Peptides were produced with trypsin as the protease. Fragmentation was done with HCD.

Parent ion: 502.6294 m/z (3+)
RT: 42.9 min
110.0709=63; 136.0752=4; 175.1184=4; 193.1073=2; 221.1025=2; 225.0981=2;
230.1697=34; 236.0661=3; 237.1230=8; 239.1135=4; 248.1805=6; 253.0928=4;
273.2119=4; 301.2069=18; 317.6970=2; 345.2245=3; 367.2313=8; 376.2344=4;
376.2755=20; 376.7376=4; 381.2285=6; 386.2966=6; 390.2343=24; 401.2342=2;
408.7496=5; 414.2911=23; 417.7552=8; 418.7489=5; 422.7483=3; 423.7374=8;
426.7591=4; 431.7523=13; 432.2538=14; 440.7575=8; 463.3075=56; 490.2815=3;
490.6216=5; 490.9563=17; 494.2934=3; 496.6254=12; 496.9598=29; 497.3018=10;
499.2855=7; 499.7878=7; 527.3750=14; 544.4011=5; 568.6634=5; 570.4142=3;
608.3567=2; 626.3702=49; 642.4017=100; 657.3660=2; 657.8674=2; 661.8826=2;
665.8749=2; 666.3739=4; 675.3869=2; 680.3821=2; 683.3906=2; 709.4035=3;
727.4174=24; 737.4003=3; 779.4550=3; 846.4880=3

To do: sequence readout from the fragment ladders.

The 3+ precursor at m/z 502.6294 corresponds to a neutral mass of 1504.866 Da.

y ladder from the C-terminus, baseline water + proton = 19.018:
y1 376.2755: +357.2577 = K(+229.16)
y2 463.3075: +87.0320 = S
y3 626.3702: +163.0627 = Y
y4 727.4174: +101.0472 = T
What remains between the final y ion and the whole peptide (MH+)? 778.46 = residues left unassigned

Take a proton (1.007) as the start and read the b series from the N-terminus:
b1 301.2069: +300.1996 = A with the terminal +229.16
b2 414.2911: +113.0842 = L/I
b3 527.3750: +113.0839 = L/I
b4 642.4017: +115.0267 = D
b5 779.4550: +137.0533 = H

Record: peptide [TMT6plex]-AILDHTYSK[TMT6plex], matched; mass 1504.866 Da, calculated. Telling L from I takes more than these masses.

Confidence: 99%
Fragment assignments:
m/z 376.2755: y1
m/z 463.3075: y2
m/z 626.3702: y3
m/z 727.4174: y4
m/z 301.2069: b1
m/z 414.2911: b2
m/z 527.3750: b3
m/z 642.4017: b4
m/z 779.4550: b5
m/z 390.2343: b5++
m/z 440.7575: b6++
m/z 608.3567: y3-H2O
m/z 709.4035: y4-H2O
m/z 423.7374: y5-H2O++
m/z 381.2285: b5-H2O++
m/z 431.7523: b6-H2O++
m/z 273.2119: a1
m/z 386.2966: a2
m/z 496.6254: p-H2O+++
m/z 221.1025: internal-HT-H2O
m/z 225.0981: internal-DH-CO
m/z 239.1135: internal-HT
m/z 253.0928: internal-DH
m/z 110.0709: imm H
m/z 136.0752: imm Y
m/z 230.1697: cleaved tag
m/z 432.2538: b6-H2O++ isotope